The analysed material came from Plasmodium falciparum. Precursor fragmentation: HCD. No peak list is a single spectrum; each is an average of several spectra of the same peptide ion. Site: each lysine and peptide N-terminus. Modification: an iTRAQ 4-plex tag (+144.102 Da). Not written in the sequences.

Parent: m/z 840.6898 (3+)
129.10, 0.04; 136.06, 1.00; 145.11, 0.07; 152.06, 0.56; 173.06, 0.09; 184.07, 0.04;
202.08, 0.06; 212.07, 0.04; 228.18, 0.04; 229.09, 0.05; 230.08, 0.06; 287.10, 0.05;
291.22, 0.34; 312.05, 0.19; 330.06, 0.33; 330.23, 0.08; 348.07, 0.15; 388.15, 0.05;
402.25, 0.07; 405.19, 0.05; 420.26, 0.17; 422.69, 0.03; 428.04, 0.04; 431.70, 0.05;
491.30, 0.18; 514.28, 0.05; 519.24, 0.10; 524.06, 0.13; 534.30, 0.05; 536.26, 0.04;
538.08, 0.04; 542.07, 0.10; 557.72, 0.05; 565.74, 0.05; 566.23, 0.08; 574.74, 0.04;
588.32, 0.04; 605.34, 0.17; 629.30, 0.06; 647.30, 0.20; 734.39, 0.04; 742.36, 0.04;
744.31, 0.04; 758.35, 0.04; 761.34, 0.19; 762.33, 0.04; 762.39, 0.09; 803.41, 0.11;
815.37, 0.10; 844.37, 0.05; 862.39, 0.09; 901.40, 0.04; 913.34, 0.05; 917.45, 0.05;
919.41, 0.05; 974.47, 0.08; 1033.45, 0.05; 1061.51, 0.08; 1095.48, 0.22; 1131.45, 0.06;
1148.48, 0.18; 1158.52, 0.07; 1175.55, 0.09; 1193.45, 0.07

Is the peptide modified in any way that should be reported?
Yes. Mods: phosphorylation on S15.

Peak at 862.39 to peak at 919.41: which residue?
The two peaks differ by 57.02; this matches glycine (G), residue mass 57.02.

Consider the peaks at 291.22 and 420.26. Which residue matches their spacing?
The residue mass of glutamate (E) is 129.04, which matches the gap of 129.04.

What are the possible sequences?
MENQNTGNDVNSGNS[Phospho]ENAEK
Reliability: 95%
Alternative assignments: none close

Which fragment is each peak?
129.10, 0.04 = n/a; 136.06, 1.00 = n/a; 145.11, 0.07 = tag ion; 152.06, 0.56 = n/a; 173.06, 0.09 = n/a; 184.07, 0.04 = n/a;
202.08, 0.06 = n/a; 212.07, 0.04 = n/a; 228.18, 0.04 = n/a; 229.09, 0.05 = n/a; 230.08, 0.06 = n/a; 287.10, 0.05 = internal GND;
291.22, 0.34 = y1; 312.05, 0.19 = n/a; 330.06, 0.33 = n/a; 330.23, 0.08 = n/a; 348.07, 0.15 = n/a; 388.15, 0.05 = internal TGND;
402.25, 0.07 = y2-H2O; 405.19, 0.05 = b2; 420.26, 0.17 = y2; 422.69, 0.03 = n/a; 428.04, 0.04 = n/a; 431.70, 0.05 = n/a;
491.30, 0.18 = y3; 514.28, 0.05 = n/a; 519.24, 0.10 = b3; 524.06, 0.13 = n/a; 534.30, 0.05 = n/a; 536.26, 0.04 = n/a;
538.08, 0.04 = n/a; 542.07, 0.10 = n/a; 557.72, 0.05 = n/a; 565.74, 0.05 = n/a; 566.23, 0.08 = n/a; 574.74, 0.04 = n/a;
588.32, 0.04 = y4-NH3; 605.34, 0.17 = y4; 629.30, 0.06 = n/a; 647.30, 0.20 = b4; 734.39, 0.04 = y5; 742.36, 0.04 = n/a;
744.31, 0.04 = y12++; 758.35, 0.04 = n/a; 761.34, 0.19 = b5; 762.33, 0.04 = b5 M+1; 762.39, 0.09 = n/a; 803.41, 0.11 = y6-H3PO4;
815.37, 0.10 = n/a; 844.37, 0.05 = b6-H2O; 862.39, 0.09 = b6; 901.40, 0.04 = n/a; 913.34, 0.05 = n/a; 917.45, 0.05 = y7-H3PO4;
919.41, 0.05 = b7; 974.47, 0.08 = y8-H3PO4; 1033.45, 0.05 = b8; 1061.51, 0.08 = y9-H3PO4; 1095.48, 0.22 = n/a; 1131.45, 0.06 = b9-NH3;
1148.48, 0.18 = b9; 1158.52, 0.07 = n/a; 1175.55, 0.09 = y10-H3PO4; 1193.45, 0.07 = n/a

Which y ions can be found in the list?
y1, y2, y3, y4, y5 and y12.

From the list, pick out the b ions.
b2, b3, b4, b5, b6, b7, b8 and b9.